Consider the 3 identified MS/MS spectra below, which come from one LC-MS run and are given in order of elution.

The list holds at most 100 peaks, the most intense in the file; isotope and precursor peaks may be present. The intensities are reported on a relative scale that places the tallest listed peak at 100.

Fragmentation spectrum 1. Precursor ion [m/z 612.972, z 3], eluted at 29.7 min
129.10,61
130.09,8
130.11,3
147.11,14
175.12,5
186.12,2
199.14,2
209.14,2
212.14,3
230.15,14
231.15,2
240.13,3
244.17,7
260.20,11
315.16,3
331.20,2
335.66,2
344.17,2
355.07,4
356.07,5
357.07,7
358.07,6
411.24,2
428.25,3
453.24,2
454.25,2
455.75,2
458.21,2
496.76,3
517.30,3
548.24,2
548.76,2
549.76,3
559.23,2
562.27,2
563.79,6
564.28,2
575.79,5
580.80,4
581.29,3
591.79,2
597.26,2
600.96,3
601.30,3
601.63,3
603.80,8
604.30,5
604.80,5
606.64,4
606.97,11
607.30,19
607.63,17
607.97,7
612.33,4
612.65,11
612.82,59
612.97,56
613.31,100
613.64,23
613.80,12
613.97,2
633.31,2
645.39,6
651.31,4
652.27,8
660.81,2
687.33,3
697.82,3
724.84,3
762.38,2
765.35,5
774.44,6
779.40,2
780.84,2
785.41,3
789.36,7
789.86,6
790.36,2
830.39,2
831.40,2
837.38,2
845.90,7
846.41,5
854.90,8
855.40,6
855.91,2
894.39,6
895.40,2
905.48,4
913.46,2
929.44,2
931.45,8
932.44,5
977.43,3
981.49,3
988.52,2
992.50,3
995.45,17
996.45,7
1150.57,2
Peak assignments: 147.11 [y1], 905.48 [y8], 453.24 [y8^2], 992.50 [y9], 496.76 [y9^2], 1150.57 [y11], 575.79 [y11^2], 687.33 [b6], 344.17 [b6^2], 932.44 [b9], 845.90 [b16^2], 129.10 [y1-H2O], 130.09 [y1-NH3], 335.66 [b6-NH3^2], 458.21 [b9-NH3^2], 837.38 [b16-NH3^2], 606.97 [precursor-H2O^3], 607.30 [precursor-NH3^3], 612.97 [precursor^3], 315.16 [internal-SLN], 130.11 [y1-H2O iso1], 607.63 [precursor-NH3^3 iso1], 607.97 [precursor-NH3^3 iso2], 613.31 [precursor^3 iso1], 613.64 [precursor^3 iso2], 846.41 [b16^2 iso1]
Match: NDKSEIGTSSLNRNSSK
ID confidence: good, 90%
Alternatives: none close
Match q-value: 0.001
Likely also present: TKTEISEM(+15.99)NR [z=2] - 175.12 [y1], 230.15 [b2], 331.20 [b3], 652.27 [y5], 765.35 [y6], 894.39 [y7], 995.45 [y8]

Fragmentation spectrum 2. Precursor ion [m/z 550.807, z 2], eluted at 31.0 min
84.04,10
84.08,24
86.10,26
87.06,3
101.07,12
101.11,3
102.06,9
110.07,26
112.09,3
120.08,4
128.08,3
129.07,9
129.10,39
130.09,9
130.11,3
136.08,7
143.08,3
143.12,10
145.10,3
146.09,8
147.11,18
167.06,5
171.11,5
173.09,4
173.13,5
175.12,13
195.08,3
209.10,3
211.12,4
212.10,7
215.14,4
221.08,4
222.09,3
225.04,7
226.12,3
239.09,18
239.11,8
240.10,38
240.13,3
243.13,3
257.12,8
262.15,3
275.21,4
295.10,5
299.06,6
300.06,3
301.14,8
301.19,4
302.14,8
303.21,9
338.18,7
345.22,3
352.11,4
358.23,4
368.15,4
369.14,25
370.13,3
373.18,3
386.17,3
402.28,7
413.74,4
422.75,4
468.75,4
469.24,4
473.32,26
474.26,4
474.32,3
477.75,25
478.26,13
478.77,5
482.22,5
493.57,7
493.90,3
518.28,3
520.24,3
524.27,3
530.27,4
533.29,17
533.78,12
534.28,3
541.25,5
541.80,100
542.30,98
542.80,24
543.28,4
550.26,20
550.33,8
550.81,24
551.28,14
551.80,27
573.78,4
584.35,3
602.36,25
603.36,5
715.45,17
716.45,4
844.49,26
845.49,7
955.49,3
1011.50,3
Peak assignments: 147.11 [y1], 303.21 [y2], 402.28 [y3], 473.32 [y4], 602.36 [y5], 715.45 [y6], 358.23 [y6^2], 844.49 [y7], 422.75 [y7^2], 257.12 [b2], 386.17 [b3], 477.75 [b8^2], 129.10 [y1-H2O], 130.09 [y1-NH3], 584.35 [y5-H2O], 413.74 [y7-H2O^2], 239.11 [b2-H2O], 240.10 [b2-NH3], 368.15 [b3-H2O], 369.14 [b3-NH3], 482.22 [b4-NH3], 468.75 [b8-H2O^2], 469.24 [b8-NH3^2], 101.07 [a1], 541.80 [precursor-H2O^2], 542.30 [precursor-NH3^2], 550.81 [precursor^2], 143.12 [internal-AV-CO], 171.11 [internal-AV], 215.14 [internal-EL-CO], 243.13 [internal-EL], 84.04 [immonium E-H2O], 84.08 [immonium K-NH3], 86.10 [immonium L/I], 101.11 [immonium K], 102.06 [immonium E], 112.09 [immonium R-NH3], 130.11 [y1-H2O iso1], 474.32 [y4 iso1], 478.26 [b8^2 iso1], 542.80 [precursor-NH3^2 iso1], 603.36 [y5 iso1], 716.45 [y6 iso1], 845.49 [y7 iso1]
Match: QQELEAVRK
ID confidence: firm, 99%
Alternatives: none close
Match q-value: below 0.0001

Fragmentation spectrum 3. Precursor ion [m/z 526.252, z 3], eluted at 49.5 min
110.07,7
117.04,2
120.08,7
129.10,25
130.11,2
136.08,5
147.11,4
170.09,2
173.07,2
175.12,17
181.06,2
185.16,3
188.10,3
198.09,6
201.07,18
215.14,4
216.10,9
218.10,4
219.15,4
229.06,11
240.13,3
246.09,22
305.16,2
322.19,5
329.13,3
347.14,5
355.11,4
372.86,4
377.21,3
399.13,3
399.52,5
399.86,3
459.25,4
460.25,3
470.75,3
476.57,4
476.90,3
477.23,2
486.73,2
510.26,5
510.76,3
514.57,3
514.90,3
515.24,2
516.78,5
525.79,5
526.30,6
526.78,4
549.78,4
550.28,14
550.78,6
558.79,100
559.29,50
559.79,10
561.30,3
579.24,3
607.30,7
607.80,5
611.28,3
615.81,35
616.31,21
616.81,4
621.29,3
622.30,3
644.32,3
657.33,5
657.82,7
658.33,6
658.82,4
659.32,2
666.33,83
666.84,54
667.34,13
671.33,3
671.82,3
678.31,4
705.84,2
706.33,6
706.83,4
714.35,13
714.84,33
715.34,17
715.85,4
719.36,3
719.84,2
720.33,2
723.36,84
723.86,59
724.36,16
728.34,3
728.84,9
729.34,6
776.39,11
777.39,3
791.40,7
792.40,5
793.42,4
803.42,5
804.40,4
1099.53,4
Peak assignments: 175.12 [y1], 322.19 [y2], 459.25 [y3], 719.36 [y5], 776.39 [y6], 510.26 [y8^2], 558.79 [y9^2], 615.81 [y10^2], 666.33 [y11^2], 723.36 [y12^2], 246.09 [b2], 347.14 [b3], 305.16 [y2-NH3], 1099.53 [y9-NH3], 549.78 [y9-H2O^2], 550.28 [y9-NH3^2], 607.30 [y10-NH3^2], 657.33 [y11-H2O^2], 657.82 [y11-NH3^2], 714.35 [y12-H2O^2], 714.84 [y12-NH3^2], 229.06 [b2-NH3], 329.13 [b3-H2O], 218.10 [a2], 188.10 [internal-NT-CO], 198.09 [internal-NT-H2O], 216.10 [internal-NT], 110.07 [immonium H], 120.08 [immonium F], 136.08 [immonium Y], 510.76 [y8^2 iso1], 550.78 [y9-NH3^2 iso1], 559.29 [y9^2 iso1], 559.79 [y9^2 iso2], 607.80 [y10-NH3^2 iso1], 616.31 [y10^2 iso1], 616.81 [y10^2 iso2], 658.33 [y11-NH3^2 iso1], 666.84 [y11^2 iso1], 667.34 [y11^2 iso2], 715.34 [y12-NH3^2 iso1], 715.85 [y12-NH3^2 iso2], 723.86 [y12^2 iso1], 724.36 [y12^2 iso2], 777.39 [y6 iso1]
Match: MNTNPSRGPYHFR
ID confidence: firm, 99%
Alternatives: none close
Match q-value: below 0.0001

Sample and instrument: Species in the dataset: Homo sapiens and Mus musculus. Proteins were subjected to digestion with trypsin. For these measurements the instrument was Q Exactive.